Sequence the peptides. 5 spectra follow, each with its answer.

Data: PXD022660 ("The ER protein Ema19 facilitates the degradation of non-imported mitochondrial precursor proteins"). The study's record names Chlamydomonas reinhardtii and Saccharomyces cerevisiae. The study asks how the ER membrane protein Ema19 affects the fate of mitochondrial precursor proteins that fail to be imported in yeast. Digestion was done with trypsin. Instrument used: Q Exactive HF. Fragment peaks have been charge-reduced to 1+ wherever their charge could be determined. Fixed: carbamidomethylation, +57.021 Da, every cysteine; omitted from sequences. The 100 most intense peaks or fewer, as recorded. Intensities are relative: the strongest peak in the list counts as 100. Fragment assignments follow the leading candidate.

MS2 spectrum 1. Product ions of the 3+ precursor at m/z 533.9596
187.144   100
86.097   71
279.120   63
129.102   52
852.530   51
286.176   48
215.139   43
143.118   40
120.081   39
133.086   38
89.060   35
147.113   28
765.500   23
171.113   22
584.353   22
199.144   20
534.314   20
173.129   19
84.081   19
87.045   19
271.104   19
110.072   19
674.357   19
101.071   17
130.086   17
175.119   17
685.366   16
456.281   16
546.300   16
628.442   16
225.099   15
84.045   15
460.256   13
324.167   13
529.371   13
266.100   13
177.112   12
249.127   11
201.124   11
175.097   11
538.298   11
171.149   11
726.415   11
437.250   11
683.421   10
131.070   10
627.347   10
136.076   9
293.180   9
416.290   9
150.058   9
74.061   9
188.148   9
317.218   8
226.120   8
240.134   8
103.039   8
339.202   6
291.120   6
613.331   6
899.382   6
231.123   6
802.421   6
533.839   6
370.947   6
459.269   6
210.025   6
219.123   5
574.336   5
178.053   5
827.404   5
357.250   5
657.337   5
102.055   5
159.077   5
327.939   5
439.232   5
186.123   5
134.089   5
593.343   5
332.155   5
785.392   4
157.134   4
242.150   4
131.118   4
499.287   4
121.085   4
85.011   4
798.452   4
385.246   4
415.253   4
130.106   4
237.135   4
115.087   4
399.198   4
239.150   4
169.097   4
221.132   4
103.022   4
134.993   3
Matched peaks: 175.119 is y1 | 459.269 is y4 | 546.300 is y5 | 674.357 is y6 | 802.421 is y7 | 460.256 is b4 | 685.366 is b6 | 798.452 is b7 | 657.337 is y6-NH3 | 785.392 is y7-NH3 | 84.045 is immonium Q-NH3 | 84.081 is immonium K-NH3 | 86.097 is immonium L/I | 101.071 is immonium Q | 120.081 is immonium F | 121.085 is immonium F iso1
Putative peptide: KPSFPQLQQSANVR - 0.99

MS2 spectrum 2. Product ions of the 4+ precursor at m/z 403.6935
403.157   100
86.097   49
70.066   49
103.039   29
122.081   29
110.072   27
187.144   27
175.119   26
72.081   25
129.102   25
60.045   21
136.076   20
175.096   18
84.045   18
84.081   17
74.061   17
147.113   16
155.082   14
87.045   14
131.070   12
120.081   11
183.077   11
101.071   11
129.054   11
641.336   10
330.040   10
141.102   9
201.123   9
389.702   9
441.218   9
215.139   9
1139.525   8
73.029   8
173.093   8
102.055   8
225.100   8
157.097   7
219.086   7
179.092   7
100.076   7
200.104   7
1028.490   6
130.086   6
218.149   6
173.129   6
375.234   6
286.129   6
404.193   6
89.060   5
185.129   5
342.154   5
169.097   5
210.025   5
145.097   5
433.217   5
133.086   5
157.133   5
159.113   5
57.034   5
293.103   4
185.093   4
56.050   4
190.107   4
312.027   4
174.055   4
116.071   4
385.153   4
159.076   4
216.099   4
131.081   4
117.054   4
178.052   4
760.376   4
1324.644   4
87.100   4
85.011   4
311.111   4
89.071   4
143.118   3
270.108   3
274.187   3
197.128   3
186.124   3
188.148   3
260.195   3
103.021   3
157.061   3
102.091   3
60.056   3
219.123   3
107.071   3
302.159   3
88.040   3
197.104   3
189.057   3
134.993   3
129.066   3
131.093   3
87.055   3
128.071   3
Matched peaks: 175.119 is y1 | 441.218 is y3 | 641.336 is y5 | 389.702 is y6²⁺ | 433.217 is y7²⁺ | 1028.490 is y8 | 1324.644 is y11 | 1139.525 is y9-NH3 | 183.077 is b2-H2O | 270.108 is b3-H2O | 102.055 is a1 | 173.093 is a2 | 60.045 is immonium S | 70.066 is immonium P | 84.045 is immonium E-H2O | 86.097 is immonium L/I | 101.071 is immonium Q | 110.072 is immonium H | 136.076 is immonium Y | 87.100 is immonium L/I iso1
Putative peptide: EASPAQYSHSLHER - 0.99

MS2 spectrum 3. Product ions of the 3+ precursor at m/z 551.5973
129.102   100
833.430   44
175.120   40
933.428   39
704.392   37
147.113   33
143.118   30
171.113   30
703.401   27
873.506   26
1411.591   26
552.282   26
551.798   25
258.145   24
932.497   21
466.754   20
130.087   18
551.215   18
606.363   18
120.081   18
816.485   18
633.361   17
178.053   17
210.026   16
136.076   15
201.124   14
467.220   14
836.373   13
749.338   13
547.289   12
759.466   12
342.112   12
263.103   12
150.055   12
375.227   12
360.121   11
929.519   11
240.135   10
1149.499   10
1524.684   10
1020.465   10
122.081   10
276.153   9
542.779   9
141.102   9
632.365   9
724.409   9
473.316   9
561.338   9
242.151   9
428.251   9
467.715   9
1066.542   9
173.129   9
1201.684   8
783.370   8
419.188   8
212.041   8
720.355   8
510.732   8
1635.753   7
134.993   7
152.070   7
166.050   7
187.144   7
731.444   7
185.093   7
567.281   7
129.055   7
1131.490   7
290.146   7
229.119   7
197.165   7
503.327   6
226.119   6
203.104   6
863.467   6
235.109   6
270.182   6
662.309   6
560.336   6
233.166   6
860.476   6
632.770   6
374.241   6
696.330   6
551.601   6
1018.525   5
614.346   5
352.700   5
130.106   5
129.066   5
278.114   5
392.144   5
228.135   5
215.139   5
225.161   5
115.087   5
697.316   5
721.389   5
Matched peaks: 175.120 is y1 | 290.146 is y2 | 419.188 is y3 | 547.289 is y4 | 662.309 is y5 | 749.338 is y6 | 836.373 is y7 | 933.428 is y8 | 467.220 is y8²⁺ | 1020.465 is y9 | 510.732 is y9²⁺ | 1149.499 is y10 | 632.770 is y11²⁺ | 1411.591 is y12 | 1524.684 is y13 | 720.355 is b6 | 1131.490 is y10-H2O | 225.161 is b2-NH3 | 551.601 is prec³⁺ | 392.144 is internal FDE | 120.081 is immonium F
Putative peptide: KLFDESPSSDKEDR - 0.99

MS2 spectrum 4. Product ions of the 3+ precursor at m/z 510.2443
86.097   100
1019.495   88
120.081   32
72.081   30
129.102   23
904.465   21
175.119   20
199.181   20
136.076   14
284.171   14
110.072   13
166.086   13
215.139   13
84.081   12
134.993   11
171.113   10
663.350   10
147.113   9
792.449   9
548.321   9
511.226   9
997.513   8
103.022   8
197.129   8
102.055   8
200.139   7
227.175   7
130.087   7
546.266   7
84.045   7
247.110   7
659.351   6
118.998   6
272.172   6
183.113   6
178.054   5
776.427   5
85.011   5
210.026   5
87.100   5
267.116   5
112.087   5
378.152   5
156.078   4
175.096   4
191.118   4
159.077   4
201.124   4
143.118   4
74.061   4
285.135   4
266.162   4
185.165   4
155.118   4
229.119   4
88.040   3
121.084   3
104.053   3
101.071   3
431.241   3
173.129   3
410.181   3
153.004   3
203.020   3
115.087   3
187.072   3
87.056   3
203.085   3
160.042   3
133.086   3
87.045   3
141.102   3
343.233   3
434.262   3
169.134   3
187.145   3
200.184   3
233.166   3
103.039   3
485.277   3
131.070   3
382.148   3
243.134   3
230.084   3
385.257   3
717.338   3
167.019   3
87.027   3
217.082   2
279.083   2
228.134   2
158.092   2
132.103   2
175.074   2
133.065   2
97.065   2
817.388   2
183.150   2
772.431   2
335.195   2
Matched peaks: 147.113 is y1 | 74.061 is y1²⁺ | 284.171 is y2 | 431.241 is y3 | 546.266 is y4 | 659.351 is y5 | 772.431 is y6 | 247.110 is b2 | 378.152 is b3 | 129.102 is y1-H2O | 130.087 is y1-NH3 | 266.162 is y2-H2O | 183.113 is b2-CH4SO | 72.081 is immonium V | 84.045 is immonium E-H2O | 84.081 is immonium K-NH3 | 86.097 is immonium L/I | 88.040 is immonium D | 102.055 is immonium E | 104.053 is immonium M | 110.072 is immonium H | 120.081 is immonium F | 136.076 is immonium Y | 121.084 is immonium F iso1
Putative peptide: VM[Oxidation]MYSEILDFHK - 0.98

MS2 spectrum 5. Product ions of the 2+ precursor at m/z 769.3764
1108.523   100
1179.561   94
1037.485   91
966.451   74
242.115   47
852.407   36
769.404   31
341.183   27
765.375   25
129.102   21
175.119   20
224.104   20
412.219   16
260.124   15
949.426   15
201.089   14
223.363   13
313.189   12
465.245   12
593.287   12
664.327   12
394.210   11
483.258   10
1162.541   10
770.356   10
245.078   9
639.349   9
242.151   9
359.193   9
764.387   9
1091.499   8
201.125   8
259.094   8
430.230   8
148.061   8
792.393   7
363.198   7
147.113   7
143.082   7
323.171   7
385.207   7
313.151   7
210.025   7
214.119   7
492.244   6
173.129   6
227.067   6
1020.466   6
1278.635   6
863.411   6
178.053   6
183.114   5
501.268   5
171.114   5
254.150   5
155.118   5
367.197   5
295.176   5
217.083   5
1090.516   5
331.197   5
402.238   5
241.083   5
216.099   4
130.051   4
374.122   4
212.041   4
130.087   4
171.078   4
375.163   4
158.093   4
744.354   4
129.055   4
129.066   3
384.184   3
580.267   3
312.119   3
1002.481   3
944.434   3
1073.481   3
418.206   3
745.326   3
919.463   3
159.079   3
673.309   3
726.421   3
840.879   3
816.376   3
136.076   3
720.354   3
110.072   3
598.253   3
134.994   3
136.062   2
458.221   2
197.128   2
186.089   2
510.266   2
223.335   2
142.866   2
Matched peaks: 175.119 is y1 | 363.198 is y3 | 492.244 is y4 | 593.287 is y5 | 664.327 is y6 | 765.375 is y7 | 852.407 is y8 | 966.451 is y9 | 1037.485 is y10 | 1108.523 is y11 | 1179.561 is y12 | 1278.635 is y13 | 159.079 is b2 | 260.124 is b3 | 359.193 is b4 | 430.230 is b5 | 501.268 is b6 | 158.093 is y1-NH3 | 949.426 is y9-NH3 | 1020.466 is y10-NH3 | 1090.516 is y11-H2O | 1091.499 is y11-NH3 | 1162.541 is y12-NH3 | 242.115 is b3-H2O | 341.183 is b4-H2O | 412.219 is b5-H2O | 483.258 is b6-H2O | 331.197 is a4 | 402.238 is a5 | 143.082 is internal AA | 171.114 is internal VA | 173.129 is internal TV-CO | 183.114 is internal TV-H2O | 186.089 is internal AN | 201.125 is internal TV | 214.119 is internal AAA | 242.151 is internal VAA | 313.189 is internal VAAA
Putative peptide: ASTVAAANSTATETSR - 0.99